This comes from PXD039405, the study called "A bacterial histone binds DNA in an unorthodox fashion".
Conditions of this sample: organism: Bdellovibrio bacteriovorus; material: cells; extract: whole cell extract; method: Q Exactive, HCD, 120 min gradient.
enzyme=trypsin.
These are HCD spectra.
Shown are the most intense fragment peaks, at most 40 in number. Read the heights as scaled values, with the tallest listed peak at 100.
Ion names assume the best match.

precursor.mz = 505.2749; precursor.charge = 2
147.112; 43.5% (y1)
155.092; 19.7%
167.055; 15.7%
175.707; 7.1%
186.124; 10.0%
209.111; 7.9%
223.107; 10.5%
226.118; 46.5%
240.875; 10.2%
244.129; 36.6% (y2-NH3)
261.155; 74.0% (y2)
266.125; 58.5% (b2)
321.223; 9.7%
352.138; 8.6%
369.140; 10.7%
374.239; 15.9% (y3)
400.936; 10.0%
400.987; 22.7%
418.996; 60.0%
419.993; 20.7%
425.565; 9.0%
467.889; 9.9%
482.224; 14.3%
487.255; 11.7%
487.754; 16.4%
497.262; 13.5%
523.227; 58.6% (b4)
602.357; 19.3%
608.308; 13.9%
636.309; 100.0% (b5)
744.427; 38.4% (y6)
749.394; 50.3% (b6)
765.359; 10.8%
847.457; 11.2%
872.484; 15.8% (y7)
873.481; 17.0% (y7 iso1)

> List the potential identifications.
* HQEQLLNK (very high)